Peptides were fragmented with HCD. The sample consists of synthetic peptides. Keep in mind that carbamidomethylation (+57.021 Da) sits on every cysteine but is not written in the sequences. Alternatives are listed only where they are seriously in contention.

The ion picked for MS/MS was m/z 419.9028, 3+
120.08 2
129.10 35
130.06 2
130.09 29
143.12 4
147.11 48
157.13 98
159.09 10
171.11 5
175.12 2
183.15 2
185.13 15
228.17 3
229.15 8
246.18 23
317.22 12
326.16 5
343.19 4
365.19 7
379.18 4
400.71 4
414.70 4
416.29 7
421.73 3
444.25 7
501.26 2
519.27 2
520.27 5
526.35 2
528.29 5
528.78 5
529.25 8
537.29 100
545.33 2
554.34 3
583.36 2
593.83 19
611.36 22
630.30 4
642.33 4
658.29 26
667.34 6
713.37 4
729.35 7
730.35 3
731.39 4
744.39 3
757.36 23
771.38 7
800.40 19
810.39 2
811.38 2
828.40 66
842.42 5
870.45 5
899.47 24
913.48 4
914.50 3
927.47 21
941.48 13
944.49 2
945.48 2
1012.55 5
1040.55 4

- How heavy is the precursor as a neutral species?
  1256.687 Da [(m/z − 1.00728) × 3].

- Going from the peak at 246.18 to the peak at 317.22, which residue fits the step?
  The gap is 71.04, which matches alanine (A), residue mass 71.04.

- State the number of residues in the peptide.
  Its length is 11 residues.

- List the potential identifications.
  ALWRGEEVAVK
ID confidence: near certain

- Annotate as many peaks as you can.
  129.10 y1-H2O | 130.09 y1-NH3 | 143.12 internal VA-CO | 147.11 y1 | 157.13 a2 | 159.09 Imm-W | 171.11 internal VA | 185.13 b2 | 228.17 y2-H2O | 229.15 y2-NH3 | 246.18 y2 | 317.22 y3 | 343.19 internal WR | 416.29 y4 | 444.25 y8^2 | 528.29 y9-H2O^2 | 528.78 y9-NH3^2 | 529.25 internal WRGE | 537.29 y9^2 | 545.33 y5 | 593.83 y10^2 | 713.37 b6 | 731.39 y7 | 842.42 b7 | 941.48 b8